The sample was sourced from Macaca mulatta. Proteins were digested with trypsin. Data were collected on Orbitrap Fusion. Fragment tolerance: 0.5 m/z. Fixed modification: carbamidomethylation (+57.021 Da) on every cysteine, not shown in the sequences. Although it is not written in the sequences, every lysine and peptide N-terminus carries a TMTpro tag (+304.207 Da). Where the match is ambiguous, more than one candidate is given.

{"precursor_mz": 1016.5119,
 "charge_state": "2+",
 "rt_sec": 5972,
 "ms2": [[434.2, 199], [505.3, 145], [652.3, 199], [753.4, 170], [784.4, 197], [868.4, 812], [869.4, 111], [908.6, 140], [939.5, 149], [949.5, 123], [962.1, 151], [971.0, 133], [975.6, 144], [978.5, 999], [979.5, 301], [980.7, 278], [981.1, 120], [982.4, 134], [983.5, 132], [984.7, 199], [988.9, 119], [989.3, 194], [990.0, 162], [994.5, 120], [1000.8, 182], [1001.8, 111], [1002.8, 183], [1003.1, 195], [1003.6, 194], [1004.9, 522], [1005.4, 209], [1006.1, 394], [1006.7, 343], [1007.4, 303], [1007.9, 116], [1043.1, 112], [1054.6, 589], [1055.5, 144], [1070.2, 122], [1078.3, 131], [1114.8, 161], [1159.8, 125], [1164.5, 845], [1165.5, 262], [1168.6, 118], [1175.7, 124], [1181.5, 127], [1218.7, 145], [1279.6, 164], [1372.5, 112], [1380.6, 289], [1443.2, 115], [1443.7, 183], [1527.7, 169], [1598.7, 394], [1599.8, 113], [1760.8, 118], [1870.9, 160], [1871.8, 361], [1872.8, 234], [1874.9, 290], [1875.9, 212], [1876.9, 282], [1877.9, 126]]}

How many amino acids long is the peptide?
15 residues in total.

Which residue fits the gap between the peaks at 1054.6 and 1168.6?
With a residue mass of 114.0, asparagine (N) matches the gap of 114.0.

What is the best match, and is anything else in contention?
EAFTDADNFGIQFPR (99%)

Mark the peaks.
y_8 = 978.5; y_10 = 1164.5; b_5 = 868.4; b_7 = 1054.6; y_14 = 1598.7; parent-H2O²⁺ = 1007.4; y_8+i = 979.5; y_12 = 1380.6; y_10+i = 1165.5; b_3 = 652.3; b_1 = 434.2; b_4 = 753.4; y_13 = 1527.7; y_11 = 1279.6; b_6 = 939.5; b_2 = 505.3; b_7+i = 1055.5; b_13 = 1760.8; b_8 = 1168.6; y_14+i = 1599.8; b_10 = 1372.5; b_5+i = 869.4

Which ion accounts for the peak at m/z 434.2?
m/z 434.2 is identified as b_1, representing the first residue (E), charge 1+.

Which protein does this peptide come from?
Phospholipid scramblase (PLSCR2, F6WSN3), residues 285 to 299; it is shared, with other genes numbering 1.

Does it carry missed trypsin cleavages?
No site was missed.

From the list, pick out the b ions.
b1, b2, b3, b4, b5, b6, b7, b8, b10 and b13.